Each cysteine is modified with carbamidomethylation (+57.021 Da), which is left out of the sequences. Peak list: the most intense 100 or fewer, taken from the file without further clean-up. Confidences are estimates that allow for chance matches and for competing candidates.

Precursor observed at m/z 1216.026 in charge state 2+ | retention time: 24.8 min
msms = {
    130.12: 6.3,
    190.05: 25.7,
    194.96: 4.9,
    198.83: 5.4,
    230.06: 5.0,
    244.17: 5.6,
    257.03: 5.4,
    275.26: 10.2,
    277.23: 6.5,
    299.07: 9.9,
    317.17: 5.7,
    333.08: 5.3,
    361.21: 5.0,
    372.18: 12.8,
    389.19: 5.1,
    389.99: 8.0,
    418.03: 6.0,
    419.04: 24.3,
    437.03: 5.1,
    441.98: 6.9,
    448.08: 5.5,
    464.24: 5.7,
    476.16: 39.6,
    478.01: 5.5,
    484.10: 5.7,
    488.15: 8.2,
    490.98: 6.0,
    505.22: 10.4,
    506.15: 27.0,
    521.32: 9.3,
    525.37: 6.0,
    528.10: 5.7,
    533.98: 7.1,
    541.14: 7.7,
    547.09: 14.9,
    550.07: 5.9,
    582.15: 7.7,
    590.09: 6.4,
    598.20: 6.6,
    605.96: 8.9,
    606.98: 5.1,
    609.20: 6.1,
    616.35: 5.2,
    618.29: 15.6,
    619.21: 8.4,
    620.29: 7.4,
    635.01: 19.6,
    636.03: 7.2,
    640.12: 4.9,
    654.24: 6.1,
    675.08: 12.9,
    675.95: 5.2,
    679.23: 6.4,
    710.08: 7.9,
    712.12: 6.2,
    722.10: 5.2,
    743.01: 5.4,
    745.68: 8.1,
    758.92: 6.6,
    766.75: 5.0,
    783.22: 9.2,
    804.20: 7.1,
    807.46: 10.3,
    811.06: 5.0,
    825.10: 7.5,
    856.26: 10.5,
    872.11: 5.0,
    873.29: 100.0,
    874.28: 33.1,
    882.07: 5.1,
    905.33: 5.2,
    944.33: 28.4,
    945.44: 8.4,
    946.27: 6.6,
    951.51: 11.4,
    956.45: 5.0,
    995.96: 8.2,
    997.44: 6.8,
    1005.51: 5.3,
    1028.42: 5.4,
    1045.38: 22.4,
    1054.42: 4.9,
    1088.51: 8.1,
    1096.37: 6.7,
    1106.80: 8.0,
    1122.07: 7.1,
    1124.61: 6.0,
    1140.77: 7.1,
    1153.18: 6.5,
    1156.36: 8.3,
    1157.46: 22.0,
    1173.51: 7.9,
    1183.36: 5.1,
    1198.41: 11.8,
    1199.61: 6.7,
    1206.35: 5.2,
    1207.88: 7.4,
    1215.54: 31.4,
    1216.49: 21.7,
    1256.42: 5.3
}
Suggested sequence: [Acetyl]-M[Oxidation]NDSFGDFNATQTAPTGAASNQK [almost certain, 99%]
Calculated mass: 2430.0394 Da
Explained intensity: 49%
Bonds covered: 16 of 22
Order not fixed by the main ion series: N2-D3, F5-G6, F8-A10, P15-T16, Q22-K23
Ions assigned:
- y9, 873.29
- y4, 476.16
- y9 13C, 874.28
- y10, 944.33
- b4, 506.15
- b1, 190.05
- b3, 419.04
- y11, 1045.38
- b10, 1157.46
- b5-18, 635.01
- y6, 618.29
- y5, 547.09
- y7, 675.08
- y3-17, 372.18
- y9-17, 856.26
- y2, 275.26
- y6 13C, 619.21
- y10 13C, 945.44
- b4-18, 488.15
- y12, 1173.51
- b6, 710.08
- b7, 825.10
- a4, 478.01
- y11-17, 1028.42
- y2-18, 257.03
- y7 13C, 675.95
- y3, 389.19

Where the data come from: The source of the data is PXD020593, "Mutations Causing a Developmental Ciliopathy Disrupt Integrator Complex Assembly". Organisms in this study: Drosophila melanogaster and Homo sapiens. Experimental condition: strain: S2. The sample was digested using trypsin. Source instrument: Orbitrap Fusion. Expect fragment mass errors of up to 0.5 m/z.